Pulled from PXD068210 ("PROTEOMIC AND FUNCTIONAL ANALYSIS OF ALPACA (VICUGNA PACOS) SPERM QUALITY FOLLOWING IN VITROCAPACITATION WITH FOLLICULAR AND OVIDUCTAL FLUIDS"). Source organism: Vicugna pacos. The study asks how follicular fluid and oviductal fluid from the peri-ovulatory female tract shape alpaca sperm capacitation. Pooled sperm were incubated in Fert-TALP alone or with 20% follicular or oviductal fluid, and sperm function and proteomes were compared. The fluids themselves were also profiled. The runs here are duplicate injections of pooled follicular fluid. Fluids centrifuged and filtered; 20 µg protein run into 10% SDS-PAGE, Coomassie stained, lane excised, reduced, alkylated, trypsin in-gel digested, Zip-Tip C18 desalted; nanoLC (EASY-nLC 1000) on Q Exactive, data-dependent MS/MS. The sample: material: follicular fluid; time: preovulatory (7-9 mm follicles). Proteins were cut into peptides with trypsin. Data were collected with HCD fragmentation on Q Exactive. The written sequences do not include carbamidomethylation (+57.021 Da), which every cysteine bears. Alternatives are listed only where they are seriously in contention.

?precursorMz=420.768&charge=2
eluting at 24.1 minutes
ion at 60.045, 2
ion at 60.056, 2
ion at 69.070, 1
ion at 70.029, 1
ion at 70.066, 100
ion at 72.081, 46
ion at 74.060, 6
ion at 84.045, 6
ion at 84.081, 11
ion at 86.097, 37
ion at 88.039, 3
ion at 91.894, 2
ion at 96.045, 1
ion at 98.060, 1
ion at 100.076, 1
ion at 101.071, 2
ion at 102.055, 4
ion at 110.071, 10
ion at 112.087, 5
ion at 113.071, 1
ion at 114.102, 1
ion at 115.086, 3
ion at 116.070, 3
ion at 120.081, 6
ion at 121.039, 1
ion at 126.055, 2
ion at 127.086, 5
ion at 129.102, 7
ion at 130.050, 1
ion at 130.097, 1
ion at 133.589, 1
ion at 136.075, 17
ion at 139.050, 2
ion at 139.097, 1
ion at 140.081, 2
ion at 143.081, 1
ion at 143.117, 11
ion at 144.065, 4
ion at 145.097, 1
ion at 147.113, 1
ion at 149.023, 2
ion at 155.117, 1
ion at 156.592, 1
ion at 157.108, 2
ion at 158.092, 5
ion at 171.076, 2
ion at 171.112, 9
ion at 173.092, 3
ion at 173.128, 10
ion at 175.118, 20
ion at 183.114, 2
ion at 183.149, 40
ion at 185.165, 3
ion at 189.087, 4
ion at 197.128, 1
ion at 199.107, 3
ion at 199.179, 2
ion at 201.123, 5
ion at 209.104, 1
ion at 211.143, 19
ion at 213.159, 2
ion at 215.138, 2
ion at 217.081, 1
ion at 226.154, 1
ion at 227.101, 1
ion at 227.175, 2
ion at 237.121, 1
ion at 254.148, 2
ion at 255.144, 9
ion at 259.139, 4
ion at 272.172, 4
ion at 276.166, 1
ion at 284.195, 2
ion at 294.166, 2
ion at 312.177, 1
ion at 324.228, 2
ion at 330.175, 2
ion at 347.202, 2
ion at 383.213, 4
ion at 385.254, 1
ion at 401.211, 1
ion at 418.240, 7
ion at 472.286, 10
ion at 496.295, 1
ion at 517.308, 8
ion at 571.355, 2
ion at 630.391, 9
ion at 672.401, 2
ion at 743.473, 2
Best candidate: PLLVAATR
Posterior probability: 99%
Calculated mass: 839.5229 Da
Matched intensity: 66%
Cleavages seen: 7 of 7
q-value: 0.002
Taxon: Vicugna pacos
Precursor neutral mass: 839.521 Da
Ions assigned:
| m/z | ion |
|---|---|
| 70.07 | imm(P) |
| 72.08 | imm(V) |
| 183.15 | a_2 |
| 86.10 | imm(L/I) |
| 175.12 | y_1 |
| 211.14 | b_2 |
| 143.12 | int VA-CO |
| 171.11 | int VA |
| 630.39 | y_6 |
| 517.31 | y_5 |
| 418.24 | y_4 |
| 74.06 | imm(T) |
| 158.09 | y_1-NH3 |
| 112.09 | imm(R-NH3) |
| 259.14 | y_2-NH3 |
| 185.17 | int LV-CO |
| 115.09 | int AA-CO |
| 173.09 | int AT |
| 324.23 | b_3 |
| 330.18 | y_3-NH3 |
| 213.16 | int LV |
| 199.18 | int LL-CO |
| 743.47 | y_7 |
| 227.18 | int LL |
| 347.20 | y_3 |
| 284.20 | int LVA |
| 157.11 | y_1-H2O |
| 401.21 | y_4-NH3 |
| 145.10 | int AT-CO |
| 143.08 | int AA |
| 276.17 | y_2 |